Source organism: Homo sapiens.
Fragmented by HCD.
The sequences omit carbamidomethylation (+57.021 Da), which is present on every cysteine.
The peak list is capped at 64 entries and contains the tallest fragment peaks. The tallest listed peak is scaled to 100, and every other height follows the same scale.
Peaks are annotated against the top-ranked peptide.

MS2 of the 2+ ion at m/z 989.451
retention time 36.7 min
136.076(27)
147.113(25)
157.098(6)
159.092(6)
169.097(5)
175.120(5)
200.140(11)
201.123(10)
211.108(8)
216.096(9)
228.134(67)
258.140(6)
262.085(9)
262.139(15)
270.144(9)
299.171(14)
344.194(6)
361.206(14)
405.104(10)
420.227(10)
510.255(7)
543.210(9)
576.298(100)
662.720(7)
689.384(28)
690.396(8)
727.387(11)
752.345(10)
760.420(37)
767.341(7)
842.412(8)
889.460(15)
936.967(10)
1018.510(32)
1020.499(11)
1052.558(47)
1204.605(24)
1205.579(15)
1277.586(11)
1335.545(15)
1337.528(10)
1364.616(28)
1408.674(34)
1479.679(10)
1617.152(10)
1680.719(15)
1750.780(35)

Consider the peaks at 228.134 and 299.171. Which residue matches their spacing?
It works out to 71.037, which fits alanine (A) (residue mass 71.037).

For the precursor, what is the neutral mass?
Applying (m/z − 1.00728) × 2 yields 1976.887 Da.

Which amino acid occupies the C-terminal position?
The residue is lysine (K).

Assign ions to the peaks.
{"147.113": "y1", "159.092": "imm. W", "200.140": "a2", "201.123": "internal IS", "211.108": "b2-NH3", "216.096": "internal SQ", "228.134": "b2", "262.139": "y2", "299.171": "b3", "361.206": "y3", "576.298": "y5", "689.384": "y6", "760.420": "y7", "889.460": "y8", "1018.510": "y9", "1364.616": "y11", "1750.780": "y15"}

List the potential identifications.
1. VQASNNCWEEAISQVDK (prob. 99%)
Likely also present: CEDCGGLLSEGDNQGCYPLDGHILCK (3+), giving b3 405.104, y3 420.227, y6 727.387, y9 1052.558